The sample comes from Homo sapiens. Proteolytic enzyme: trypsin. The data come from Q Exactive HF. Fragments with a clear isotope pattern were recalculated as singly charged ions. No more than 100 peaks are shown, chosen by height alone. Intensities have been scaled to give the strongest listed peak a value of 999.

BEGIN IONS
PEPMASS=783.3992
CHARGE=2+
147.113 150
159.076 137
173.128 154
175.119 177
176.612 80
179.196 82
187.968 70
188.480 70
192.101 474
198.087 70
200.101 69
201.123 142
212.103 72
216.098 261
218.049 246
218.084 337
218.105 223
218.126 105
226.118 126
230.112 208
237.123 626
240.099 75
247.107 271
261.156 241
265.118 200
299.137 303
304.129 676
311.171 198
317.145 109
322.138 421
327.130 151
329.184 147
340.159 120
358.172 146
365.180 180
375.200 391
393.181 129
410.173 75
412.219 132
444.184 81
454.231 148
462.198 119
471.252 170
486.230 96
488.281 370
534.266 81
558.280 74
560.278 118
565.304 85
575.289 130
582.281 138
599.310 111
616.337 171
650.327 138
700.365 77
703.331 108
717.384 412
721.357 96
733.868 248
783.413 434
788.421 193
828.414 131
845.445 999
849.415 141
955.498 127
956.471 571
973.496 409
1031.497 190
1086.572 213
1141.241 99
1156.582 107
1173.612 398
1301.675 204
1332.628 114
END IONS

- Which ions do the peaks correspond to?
  147.113 = y1+; 261.156 = y2+; 375.200 = y3+; 488.281 = y4+; 616.337 = y5+; 717.384 = y6+; 788.421 = y7+; 845.445 = y8+; 973.496 = y9+; 1086.572 = y10+; 1173.612 = y11+; 1301.675 = y13+; 265.118 = b2+; 322.138 = b3+; 393.181 = b4+; 721.357 = b7+; 849.415 = b9+; 358.172 = y3-NH3+; 471.252 = y4-NH3+; 599.310 = y5-NH3+; 700.365 = y6-NH3+; 828.414 = y8-NH3+; 955.498 = y9-H2O+; 956.471 = y9-NH3+; 1156.582 = y11-NH3+; 247.107 = b2-H2O+; 304.129 = b3-H2O+; 462.198 = b5-H2O+; 575.289 = b6-H2O+; 703.331 = b7-H2O+; 237.123 = a2+; 365.180 = a4+; 159.076 = internal TG; 173.128 = internal SL-CO; 198.087 = internal GAS-H2O; 201.123 = internal SL; 212.103 = internal TQ-H2O; 216.098 = internal GAS; 230.112 = internal TQ; 317.145 = internal TGAS

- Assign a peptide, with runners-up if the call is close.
  YTGASLQGATQLNNK [0.99]

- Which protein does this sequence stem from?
  Histone deacetylase 3 (HDAC3, O15379), residues 107 to 121.

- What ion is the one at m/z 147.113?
  The ion at m/z 147.113 is y1+, corresponding to the last residue (K), charge 1+.

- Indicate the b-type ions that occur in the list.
  b2, b3, b4, b7 and b9.

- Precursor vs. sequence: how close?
  The calculated value is m/z 783.3995, and the resulting error is -0.4 ppm.